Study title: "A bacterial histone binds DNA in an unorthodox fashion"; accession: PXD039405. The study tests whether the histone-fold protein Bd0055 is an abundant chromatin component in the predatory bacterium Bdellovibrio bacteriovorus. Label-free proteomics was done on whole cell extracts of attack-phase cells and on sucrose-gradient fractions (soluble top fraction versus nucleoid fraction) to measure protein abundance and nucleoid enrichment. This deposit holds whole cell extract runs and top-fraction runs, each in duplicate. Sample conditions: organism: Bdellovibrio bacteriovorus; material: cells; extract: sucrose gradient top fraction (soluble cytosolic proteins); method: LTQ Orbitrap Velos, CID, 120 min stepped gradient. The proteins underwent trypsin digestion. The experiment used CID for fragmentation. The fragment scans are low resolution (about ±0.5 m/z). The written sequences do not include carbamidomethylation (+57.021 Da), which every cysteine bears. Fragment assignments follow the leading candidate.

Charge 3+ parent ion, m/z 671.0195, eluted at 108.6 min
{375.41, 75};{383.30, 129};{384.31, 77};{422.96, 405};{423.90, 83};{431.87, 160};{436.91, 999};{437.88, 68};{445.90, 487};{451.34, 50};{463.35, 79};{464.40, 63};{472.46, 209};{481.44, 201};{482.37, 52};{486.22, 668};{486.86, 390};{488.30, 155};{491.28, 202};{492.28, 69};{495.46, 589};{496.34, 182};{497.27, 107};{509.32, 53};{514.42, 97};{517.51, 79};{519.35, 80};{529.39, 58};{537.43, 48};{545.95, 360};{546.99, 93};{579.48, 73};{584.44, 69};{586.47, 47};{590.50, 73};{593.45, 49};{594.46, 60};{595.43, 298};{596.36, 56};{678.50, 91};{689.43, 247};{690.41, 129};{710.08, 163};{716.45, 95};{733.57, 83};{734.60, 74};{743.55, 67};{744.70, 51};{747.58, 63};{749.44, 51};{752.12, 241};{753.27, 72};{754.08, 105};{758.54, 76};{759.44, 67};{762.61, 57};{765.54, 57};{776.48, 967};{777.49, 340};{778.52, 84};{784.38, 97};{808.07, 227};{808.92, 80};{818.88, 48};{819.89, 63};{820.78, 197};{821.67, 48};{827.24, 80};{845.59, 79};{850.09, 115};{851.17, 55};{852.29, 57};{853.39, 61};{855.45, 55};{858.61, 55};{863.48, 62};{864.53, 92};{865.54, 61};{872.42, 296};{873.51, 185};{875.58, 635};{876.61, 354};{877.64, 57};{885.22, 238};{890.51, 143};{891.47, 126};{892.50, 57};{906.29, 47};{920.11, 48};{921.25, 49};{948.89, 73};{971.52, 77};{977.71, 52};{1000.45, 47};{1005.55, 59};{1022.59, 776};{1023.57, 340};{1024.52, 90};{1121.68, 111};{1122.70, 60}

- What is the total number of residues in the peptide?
  It contains 17 residues.

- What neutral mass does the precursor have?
  The m/z less the proton mass (1.00728), all multiplied by 3, is 2010.037 Da.

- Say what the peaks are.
  y3 +SIR (375.41), y4 +L (488.30), y6 +NS (689.43), y7 +S (776.48), y8 +V (875.58), y9 +F (1022.59), y10 +V (1121.68), y12++ +PH (678.50), y13++ +F (752.12), y14++ +H (820.78), y15++ +E (885.22), b4 (509.32), b7 +FPH (890.51), b7++ (445.90), b8++ +V (495.46), b4-H2O (491.28), b7-H2O (872.42), b12-H2O++ (710.08), b4-H2O 13C (492.28), y6 13C (690.41), y7 13C (777.49), b7-H2O 13C (873.51), y8 13C (876.61), y9 13C (1023.57), y10 13C (1122.70)

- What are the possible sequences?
  ELEHFPHVFVSNSLSIR, high, 99%